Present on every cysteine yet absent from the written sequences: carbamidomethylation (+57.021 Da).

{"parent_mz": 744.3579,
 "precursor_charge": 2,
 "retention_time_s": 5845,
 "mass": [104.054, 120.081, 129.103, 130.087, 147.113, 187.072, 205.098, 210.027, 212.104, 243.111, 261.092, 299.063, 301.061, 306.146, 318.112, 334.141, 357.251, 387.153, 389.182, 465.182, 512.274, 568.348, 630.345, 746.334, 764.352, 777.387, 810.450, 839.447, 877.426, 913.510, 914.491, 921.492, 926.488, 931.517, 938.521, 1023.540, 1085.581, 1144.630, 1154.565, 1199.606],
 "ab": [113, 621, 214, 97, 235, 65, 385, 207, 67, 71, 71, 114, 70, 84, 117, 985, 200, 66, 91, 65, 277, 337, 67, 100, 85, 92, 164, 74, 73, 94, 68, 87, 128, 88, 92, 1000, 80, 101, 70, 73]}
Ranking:
1. FGEMPSSDYTLIK	low, 50%
2. FGEMPSSDYTLLK	low, 50%
The I/L forms fit the peaks equally well.
Precursor neutral mass: 1486.701 Da
Identified fragments for the first candidate: y1 147.113, y7 839.447, y8 926.488, y9 1023.540, y9^2+ 512.274, b2 205.098, b3 334.141, b4 465.182, y1-18 129.103, y1-17 130.087, a3 306.146, int. GE 187.072, int. EM 261.092, int. GEM 318.112, int. PSSD 387.153, imm(M) 104.054, imm(F) 120.081
Likely also present: KGTELTLTSVNFQNQPNPIK/3 at m/z 743.73, with y3 357.251, y5 568.348, b6 630.345, y7 810.450, b9 931.517, y9 1085.581, b11 1144.630

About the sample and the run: Proteolysis was carried out with trypsin. Instrument = Q Exactive.